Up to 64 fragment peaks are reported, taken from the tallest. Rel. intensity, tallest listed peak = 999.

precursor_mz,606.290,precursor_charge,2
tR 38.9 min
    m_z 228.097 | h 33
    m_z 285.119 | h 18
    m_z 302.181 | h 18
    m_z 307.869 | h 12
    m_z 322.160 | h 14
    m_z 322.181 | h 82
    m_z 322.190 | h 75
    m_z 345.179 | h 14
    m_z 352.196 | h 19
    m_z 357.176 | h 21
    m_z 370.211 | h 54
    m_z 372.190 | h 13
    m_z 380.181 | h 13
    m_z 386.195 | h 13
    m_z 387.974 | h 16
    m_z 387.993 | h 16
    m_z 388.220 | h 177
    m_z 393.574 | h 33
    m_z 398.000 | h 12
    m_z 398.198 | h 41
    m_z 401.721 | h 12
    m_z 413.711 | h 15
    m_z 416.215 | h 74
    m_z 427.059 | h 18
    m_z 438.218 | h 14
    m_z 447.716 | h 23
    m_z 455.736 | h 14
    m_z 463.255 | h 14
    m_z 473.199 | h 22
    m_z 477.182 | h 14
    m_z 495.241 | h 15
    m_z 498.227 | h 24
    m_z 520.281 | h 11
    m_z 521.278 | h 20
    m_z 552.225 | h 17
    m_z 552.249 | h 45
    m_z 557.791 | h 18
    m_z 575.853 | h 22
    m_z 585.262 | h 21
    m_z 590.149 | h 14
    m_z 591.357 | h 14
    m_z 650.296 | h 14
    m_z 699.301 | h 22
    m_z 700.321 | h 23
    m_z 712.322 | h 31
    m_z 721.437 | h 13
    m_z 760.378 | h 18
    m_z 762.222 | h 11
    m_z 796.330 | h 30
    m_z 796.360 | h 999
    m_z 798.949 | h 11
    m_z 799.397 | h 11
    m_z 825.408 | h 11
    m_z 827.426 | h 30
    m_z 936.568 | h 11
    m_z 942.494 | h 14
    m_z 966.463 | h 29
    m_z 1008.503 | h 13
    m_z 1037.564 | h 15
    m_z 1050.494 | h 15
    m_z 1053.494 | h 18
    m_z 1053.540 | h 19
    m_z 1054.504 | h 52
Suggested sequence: SASGLPFDDFR
Confidence: 99%
Alternative assignments: none
Formula: C54H78N14O18
Theoretical neutral mass: 1210.5619 Da
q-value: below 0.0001
Protein match: Nicotinate-nucleotide--dimethylbenzimidazole phosphoribosyltransferase (cobT, Q57DN9)
Neutral mass: 1210.565 Da
Interpreted peaks:
322.190 y_2
552.249 y_4
699.301 y_5
796.360 y_6
966.463 y_8
1053.494 y_9
416.215 b_5
228.097 b_3-H2O
285.119 b_4-H2O
398.198 b_5-H2O
388.220 a_5

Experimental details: Organism: Brucella abortus. Experimental condition: material: cell lysate; extract: Strep-tag affinity pull-down of MpcA (MagStrep XT beads). Peptides were produced with trypsin as the protease. Spectra were acquired on timsTOF Pro.